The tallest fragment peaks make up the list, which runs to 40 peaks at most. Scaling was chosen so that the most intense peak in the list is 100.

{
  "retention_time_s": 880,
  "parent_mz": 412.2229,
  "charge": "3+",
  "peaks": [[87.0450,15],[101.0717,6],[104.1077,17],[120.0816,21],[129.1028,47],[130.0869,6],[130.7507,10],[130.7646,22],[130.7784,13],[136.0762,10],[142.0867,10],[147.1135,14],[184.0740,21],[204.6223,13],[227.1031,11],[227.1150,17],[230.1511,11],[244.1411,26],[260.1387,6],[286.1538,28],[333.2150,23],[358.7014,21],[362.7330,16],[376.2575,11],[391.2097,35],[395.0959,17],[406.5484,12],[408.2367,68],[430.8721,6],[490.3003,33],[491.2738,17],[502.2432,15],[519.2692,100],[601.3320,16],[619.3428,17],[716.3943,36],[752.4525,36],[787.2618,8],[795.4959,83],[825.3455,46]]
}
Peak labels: 147.1135 y1, 376.2575 y3, 490.3003 y4, 619.3428 y5, 716.3943 y6, 358.7014 y6++, 244.1411 b2, 391.2097 b3, 519.2692 b4, 260.1387 b4++, 129.1028 y1-H2O, 130.0869 y1-NH3, 601.3320 y5-H2O, 227.1150 b2-NH3, 502.2432 b4-NH3, 491.2738 a4, 406.5484 precursor-NH3+++, 227.1031 internal-PE, 230.1511 internal-TK, 101.0717 immonium Q, 120.0816 immonium F
Rank 1: SRFQPENTKK - 0.99
Modified residues: none | Molecular formula: C53H87N17O17 | Theoretical neutral mass: 1233.6466 Da | Bond coverage: 7 of 9 | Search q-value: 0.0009 | Protein match: Glia-derived nexin (SERPINE2, P07093) | Protein positions: 195-204 | Organism: Homo sapiens | Order not fixed by the main ion series: S1-R2, T8-K9

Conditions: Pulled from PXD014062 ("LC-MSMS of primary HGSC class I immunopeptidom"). This sample is of Homo sapiens origin. Recorded for this sample: material: ovarian tumor tissue; clinical group: high-grade serous ovarian carcinoma; extract: MHC class I immunoprecipitated peptides (W6/32). Keep in mind that nobody digested this sample with a protease before measuring it. These spectra were measured on Q Exactive HF.